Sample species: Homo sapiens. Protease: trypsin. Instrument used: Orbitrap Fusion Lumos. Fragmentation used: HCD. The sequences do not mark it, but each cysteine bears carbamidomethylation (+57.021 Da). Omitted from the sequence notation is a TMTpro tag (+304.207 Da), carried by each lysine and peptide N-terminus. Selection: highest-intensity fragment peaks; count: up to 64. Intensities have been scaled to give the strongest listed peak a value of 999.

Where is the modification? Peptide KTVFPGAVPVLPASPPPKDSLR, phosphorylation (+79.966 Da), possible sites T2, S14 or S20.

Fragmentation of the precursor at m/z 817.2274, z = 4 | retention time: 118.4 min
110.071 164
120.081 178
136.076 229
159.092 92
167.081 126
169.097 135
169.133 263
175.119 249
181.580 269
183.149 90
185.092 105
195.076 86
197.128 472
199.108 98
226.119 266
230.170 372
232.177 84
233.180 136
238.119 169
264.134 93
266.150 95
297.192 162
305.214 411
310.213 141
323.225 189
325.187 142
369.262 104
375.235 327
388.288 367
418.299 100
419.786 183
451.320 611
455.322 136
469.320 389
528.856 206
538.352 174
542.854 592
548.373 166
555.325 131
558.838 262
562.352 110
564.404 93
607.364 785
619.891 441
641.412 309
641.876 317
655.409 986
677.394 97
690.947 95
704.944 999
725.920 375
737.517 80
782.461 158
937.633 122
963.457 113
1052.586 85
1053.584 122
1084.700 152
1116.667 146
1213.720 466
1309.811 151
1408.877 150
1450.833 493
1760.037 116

S14 accounts for y3 at 375.235, y8++ at 607.364 and y8 at 1213.720, which S20 cannot do. Putting the modification on S14 matches b4++ at 542.854, b7++ at 655.409 and b8++ at 704.944; putting it on T2 does not. S14 is the site: KTVFPGAVPVLPAS[Phospho]PPPKDSLR.

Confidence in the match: very high
Peak annotations:
120.081 imm(F)
169.097 int PA
169.133 int VP-CO
175.119 y1
197.128 int VP
226.119 int PGA
305.214 tag ion
310.213 int PVL
325.187 int PGAV
369.262 b1++
375.235 y3
419.786 b2++
469.320 b3++
542.854 b4++
558.838 y7++
607.364 y8++
619.891 b6++
641.876 y9-H3PO4++
655.409 b7++
677.394 y10-H3PO4++
704.944 b8++
725.920 y11-H3PO4++
737.517 b1
782.461 y12-H3PO4++
937.633 b3
1084.700 b4
1116.667 y7
1213.720 y8
1309.811 b7
1408.877 b8
1450.833 y11-H3PO4
1760.037 y14-H3PO4